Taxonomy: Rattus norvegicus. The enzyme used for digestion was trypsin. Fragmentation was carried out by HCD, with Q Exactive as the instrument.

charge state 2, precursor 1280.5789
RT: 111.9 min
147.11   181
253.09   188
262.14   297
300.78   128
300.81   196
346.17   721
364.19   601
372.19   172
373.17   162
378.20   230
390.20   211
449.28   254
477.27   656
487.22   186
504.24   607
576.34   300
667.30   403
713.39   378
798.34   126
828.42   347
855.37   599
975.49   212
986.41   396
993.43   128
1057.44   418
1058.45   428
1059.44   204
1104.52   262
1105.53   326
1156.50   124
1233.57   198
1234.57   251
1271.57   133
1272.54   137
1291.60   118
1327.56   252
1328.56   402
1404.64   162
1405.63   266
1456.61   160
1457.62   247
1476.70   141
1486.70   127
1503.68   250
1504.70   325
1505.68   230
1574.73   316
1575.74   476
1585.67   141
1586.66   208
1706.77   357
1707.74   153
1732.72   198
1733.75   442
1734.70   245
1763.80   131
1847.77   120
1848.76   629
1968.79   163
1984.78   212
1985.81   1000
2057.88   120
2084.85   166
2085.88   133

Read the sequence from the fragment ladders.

Precursor m/z 1280.5789 at 2+ works out to 2559.143 Da neutral mass.

The y series is read from the C-terminus and starts from water plus a proton (19.018):
y1 147.11: +128.09 = K
y2 262.14: +115.03 = D
y3 390.20: +128.06 = Q
y4 504.24: +114.04 = N
y5 667.30: +163.06 = Y
y6 798.34: +131.04 = M
y7 855.37: +57.03 = G
y8 986.41: +131.04 = M
y9 1057.44: +71.03 = A
y10 1156.50: +99.06 = V
y? 1327.56: +171.06 = tentatively G + N, order unknown
y? 1456.61: +129.05 = E
y? 1585.67: +129.06 = E
y? 1847.77: +262.10 = tentatively D + F, or M + M, order unknown
Interval from the last y ion to the full peptide (MH+): 712.38 = a gap that this step does not resolve

b ladder, read from the N-terminal end, beginning with a proton (1.007):
b? 364.19: +363.18 = a gap that this step does not resolve
b? 477.27: +113.08 = L/I
b? 576.34: +99.07 = V
b? 713.39: +137.05 = H
b? 828.42: +115.03 = D
b? 975.49: +147.07 = F
b? 1104.52: +129.03 = E
b? 1233.57: +129.05 = E
b? 1404.64: +171.07 = tentatively G + N, order unknown
b? 1574.73: +170.09 = tentatively A + V, or G + L/I, order unknown

Reading, N- to C-terminus: [gap 363.18]LVHDFEE[gap 171.07]VAMGMYNQDK (unresolved stretches are given as masses). Each L may be isoleucine.

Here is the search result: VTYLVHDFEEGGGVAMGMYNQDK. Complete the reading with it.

363.18: VTY, 363.179 by calculation
171.07: GGG, 171.064 by calculation
Its calculated mass is 2559.141 Da, and the precursor gives 2559.143.

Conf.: 99%
Ions assigned:
147.11 → y1+
253.09 → internal HD
262.14 → y2+
346.17 → b3-H2O+
364.19 → b3+
372.19 → y3-H2O+
373.17 → y3-NH3+
390.20 → y3+
449.28 → a4+
477.27 → b4+
487.22 → y4-NH3+
504.24 → y4+
576.34 → b5+
667.30 → y5+
713.39 → b6+
798.34 → y6+
828.42 → b7+
855.37 → y7+
975.49 → b8+
986.41 → y8+
1057.44 → y9+
1104.52 → b9+
1105.53 → b9+ isotope
1156.50 → y10+
1233.57 → b10+
1234.57 → b10+ isotope
1271.57 → precursor-H2O++
1327.56 → y13+
1328.56 → y13+ isotope
1404.64 → b13+
1456.61 → y14+
1457.62 → y14+ isotope
1503.68 → b14+
1574.73 → b15+
1575.74 → b15+ isotope
1585.67 → y15+
1732.72 → y16+
1847.77 → y17+
1984.78 → y18+